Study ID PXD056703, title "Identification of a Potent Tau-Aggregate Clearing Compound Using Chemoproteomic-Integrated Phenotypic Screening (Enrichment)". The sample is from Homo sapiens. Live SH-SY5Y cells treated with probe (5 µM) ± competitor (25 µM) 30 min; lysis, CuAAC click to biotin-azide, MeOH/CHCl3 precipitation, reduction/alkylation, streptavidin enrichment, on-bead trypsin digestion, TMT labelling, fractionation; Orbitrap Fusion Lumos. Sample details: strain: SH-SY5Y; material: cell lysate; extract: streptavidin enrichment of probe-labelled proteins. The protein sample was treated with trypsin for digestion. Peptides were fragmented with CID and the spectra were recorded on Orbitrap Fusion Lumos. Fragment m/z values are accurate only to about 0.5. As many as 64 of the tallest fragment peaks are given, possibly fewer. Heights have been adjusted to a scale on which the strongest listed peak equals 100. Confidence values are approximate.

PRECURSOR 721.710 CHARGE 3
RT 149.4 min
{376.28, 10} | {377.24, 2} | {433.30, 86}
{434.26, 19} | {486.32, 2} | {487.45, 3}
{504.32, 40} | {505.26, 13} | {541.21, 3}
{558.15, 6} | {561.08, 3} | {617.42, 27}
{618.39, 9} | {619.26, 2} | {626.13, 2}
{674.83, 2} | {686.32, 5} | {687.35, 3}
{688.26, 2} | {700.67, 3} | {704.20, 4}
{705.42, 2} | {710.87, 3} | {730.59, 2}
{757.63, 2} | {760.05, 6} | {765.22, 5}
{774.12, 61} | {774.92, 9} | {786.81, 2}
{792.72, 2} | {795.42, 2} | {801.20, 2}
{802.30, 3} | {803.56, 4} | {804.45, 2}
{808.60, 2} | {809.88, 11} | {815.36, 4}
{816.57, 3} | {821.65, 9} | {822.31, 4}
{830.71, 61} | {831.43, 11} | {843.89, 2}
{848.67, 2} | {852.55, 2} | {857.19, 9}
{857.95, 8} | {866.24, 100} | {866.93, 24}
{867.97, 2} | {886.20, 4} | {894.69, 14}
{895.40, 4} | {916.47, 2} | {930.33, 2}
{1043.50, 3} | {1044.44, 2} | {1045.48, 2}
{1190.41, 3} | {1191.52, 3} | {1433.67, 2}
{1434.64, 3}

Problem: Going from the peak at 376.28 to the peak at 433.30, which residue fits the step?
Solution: The spacing of 57.02 matches glycine (G), whose residue mass is 57.02.

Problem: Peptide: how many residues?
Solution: Peptide length = 17 residues.

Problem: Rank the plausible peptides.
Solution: SENNLQEDLFDQILAGK[TMT6plex], probability 0.99

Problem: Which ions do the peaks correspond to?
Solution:
- 376.28: y1
- 433.30: y2
- 504.32: y3
- 617.42: y4
- 674.83: y10^2
- 803.56: y12^2
- 558.15: b5
- 686.32: b6
- 815.36: b7
- 930.33: b8
- 1043.50: b9
- 1190.41: b10
- 1433.67: b12
- 774.12: b13^2
- 830.71: b14^2
- 866.24: b15^2
- 894.69: b16^2
- 486.32: y3-18
- 541.21: b5-17
- 821.65: b14-18^2
- 857.19: b15-18^2
- 377.24: y1+i
- 434.26: y2+i
- 505.26: y3+i
- 618.39: y4+i
- 1044.44: b9+i

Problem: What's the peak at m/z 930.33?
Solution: What appears at m/z 930.33 is b8, namely the first 8 residues (SENNLQED), charge 1+.

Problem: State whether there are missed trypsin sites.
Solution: Zero.

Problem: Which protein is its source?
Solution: Serine/threonine-protein kinase DCLK2 (DCLK2, Q8N568), residues 593 to 609.

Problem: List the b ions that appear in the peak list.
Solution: b5, b6, b7, b8, b9, b10, b12, b13, b14, b15 and b16.